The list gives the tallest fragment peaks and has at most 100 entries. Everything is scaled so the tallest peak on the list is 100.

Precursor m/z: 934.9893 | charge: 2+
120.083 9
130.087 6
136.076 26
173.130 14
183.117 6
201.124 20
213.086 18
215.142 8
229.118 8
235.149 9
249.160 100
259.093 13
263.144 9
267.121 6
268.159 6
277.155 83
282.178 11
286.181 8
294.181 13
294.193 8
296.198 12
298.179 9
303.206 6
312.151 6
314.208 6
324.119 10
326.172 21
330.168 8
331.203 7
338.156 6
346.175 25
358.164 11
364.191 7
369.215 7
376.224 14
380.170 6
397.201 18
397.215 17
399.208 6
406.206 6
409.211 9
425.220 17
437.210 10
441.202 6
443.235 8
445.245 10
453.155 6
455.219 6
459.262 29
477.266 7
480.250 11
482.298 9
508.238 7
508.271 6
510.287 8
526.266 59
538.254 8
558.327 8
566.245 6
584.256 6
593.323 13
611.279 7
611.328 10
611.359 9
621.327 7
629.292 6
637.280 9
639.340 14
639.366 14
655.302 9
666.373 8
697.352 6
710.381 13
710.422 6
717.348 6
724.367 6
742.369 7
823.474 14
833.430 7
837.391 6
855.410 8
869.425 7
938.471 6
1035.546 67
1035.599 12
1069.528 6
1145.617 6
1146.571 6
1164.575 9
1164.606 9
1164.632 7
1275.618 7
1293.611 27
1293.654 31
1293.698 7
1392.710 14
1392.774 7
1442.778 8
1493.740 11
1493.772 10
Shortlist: {"LYVTVEEPDLAITMFK": "very high"}
PTMs: none; Molecular formula: C87H137N17O26S; Precursor error: -0.0 ppm; Share of listed intensity explained: 53%; Backbone bonds with an ion: 12 of 15; Source protein: Intraflagellar transport protein 172 homolog (Ift172, Q6VH22); Protein positions: 993-1008
Annotated peaks: Imm-F at 120.08 | y1-NH3 at 130.09 | Imm-Y at 136.08 | int VT-CO at 173.13 | int VT at 201.12 | int PD at 213.09 | int VE at 229.12 | a2 at 249.16 | int EE at 259.09 | b2 at 277.16 | y2 at 294.18 | int PDL at 326.17 | int TVE at 330.17 | b3 at 376.22 | y3 at 425.22 | b4-H2O at 459.26 | b4 at 477.27 | y4 at 526.27 | b5-H2O at 558.33 | y5 at 639.37 | y6 at 710.38 | y7 at 823.47 | y15-H2O^2+ at 869.43 | y9 at 1035.55 | y10-H2O at 1146.57 | y10 at 1164.61 | y11-H2O at 1275.62 | y11 at 1293.65 | y12 at 1392.71 | y13 at 1493.74

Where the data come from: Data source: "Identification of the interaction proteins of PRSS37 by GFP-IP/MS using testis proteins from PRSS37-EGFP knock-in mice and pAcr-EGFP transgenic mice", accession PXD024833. Sample species: Mus musculus. Sample details: material: testis; genotype: PRSS37-EGFP knock-in heterozygous; extract: anti-GFP immunoprecipitation. Protein digestion was performed with trypsin. Instrument = TripleTOF 5600.